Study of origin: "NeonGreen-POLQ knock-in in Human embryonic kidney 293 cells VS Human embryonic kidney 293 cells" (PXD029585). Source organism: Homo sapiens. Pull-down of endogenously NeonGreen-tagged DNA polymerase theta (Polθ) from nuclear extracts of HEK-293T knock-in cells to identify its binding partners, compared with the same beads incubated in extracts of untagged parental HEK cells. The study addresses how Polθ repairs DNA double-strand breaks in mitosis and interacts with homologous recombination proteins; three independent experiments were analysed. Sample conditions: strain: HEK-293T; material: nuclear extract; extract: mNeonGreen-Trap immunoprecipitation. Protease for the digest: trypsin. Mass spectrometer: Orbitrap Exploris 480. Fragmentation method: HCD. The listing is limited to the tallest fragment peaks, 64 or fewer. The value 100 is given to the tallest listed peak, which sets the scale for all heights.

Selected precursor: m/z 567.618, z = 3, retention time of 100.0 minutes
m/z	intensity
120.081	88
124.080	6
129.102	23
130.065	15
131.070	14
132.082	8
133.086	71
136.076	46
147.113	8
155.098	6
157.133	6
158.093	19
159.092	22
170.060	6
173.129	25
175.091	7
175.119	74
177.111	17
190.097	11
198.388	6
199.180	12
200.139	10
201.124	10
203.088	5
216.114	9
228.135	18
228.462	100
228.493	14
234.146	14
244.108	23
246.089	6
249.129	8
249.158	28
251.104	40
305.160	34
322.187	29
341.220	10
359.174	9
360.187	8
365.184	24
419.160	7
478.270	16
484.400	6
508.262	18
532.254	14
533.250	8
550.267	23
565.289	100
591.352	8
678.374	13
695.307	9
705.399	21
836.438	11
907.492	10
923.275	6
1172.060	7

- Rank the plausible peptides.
  * LYTVCDVAMNIIMSK, probability 99%

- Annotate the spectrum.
  imm(Y) at 136.08, a2+ at 249.16, y3+ at 365.18, y1-H2O+ at 129.10, y6+ at 705.40, y4+ at 478.27, y2+ at 234.15, y7+ at 836.44, b6+ at 695.31, y5+ at 591.35, y1+ at 147.11

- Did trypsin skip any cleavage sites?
  Zero.

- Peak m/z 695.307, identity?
  The annotation at m/z 695.307 is b6+, which stands for the first 6 residues (LYTVCD), charge 1+.